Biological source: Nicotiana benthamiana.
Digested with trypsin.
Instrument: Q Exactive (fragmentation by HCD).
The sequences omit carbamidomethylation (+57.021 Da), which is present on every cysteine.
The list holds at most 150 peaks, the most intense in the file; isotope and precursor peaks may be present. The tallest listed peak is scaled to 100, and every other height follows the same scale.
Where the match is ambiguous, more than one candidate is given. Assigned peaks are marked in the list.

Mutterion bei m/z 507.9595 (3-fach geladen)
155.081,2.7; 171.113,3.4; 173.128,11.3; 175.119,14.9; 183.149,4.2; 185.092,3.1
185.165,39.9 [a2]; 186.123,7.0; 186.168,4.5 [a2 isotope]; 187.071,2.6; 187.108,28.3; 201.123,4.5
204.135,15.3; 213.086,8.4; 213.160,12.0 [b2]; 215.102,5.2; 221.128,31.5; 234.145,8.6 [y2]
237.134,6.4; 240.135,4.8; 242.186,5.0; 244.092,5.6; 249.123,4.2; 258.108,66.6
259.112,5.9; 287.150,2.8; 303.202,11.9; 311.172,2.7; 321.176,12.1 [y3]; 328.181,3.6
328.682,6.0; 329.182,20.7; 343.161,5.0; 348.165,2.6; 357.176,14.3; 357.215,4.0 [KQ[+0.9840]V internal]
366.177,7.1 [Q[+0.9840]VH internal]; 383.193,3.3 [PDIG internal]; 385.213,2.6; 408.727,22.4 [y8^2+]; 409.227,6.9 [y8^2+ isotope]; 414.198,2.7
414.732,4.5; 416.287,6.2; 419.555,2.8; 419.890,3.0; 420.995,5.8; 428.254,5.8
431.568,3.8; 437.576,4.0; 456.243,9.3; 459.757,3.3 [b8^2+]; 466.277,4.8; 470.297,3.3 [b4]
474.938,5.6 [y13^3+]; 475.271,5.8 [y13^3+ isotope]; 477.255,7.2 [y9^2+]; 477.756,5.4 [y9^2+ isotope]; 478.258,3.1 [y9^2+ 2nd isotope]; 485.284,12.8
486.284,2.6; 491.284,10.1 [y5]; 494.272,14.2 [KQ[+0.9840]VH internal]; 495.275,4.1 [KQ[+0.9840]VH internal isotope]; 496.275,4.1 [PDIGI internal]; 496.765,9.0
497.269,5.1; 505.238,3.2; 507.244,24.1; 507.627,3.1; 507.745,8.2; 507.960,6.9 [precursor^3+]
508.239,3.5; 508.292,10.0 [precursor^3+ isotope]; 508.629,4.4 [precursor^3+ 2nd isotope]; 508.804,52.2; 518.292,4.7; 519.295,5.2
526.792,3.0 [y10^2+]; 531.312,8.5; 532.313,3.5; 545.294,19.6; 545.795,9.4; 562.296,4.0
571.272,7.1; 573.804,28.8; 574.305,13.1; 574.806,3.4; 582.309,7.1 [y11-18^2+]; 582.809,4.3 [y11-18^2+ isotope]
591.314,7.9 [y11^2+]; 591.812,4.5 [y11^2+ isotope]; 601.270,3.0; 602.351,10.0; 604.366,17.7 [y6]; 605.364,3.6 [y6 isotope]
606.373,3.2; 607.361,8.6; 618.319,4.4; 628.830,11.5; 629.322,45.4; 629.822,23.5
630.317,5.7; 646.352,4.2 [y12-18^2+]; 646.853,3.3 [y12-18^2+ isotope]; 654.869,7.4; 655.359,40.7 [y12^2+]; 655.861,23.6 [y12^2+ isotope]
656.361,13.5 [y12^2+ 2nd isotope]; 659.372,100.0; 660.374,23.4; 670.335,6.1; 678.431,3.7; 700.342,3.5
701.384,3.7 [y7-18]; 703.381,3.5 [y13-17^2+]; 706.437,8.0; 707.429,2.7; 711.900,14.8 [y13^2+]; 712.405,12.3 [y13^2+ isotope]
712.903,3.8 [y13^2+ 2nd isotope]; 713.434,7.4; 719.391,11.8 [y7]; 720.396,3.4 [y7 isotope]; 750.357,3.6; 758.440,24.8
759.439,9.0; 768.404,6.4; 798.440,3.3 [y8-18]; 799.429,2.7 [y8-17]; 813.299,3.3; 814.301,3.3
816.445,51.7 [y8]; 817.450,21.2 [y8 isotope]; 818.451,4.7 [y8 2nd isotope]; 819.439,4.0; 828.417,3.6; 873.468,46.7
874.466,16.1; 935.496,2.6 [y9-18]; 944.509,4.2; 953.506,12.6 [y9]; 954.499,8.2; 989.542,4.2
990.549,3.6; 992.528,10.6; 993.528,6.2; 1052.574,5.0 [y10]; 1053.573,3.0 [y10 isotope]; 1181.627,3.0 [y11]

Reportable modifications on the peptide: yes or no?
Yes, it carries deamidation on Q4.

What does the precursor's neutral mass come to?
Using (m/z − 1.00728) × 3, the mass is 1520.857 Da.

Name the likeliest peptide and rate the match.
1. VLKQ[+0.9840]VHPDIGISSK [0.99]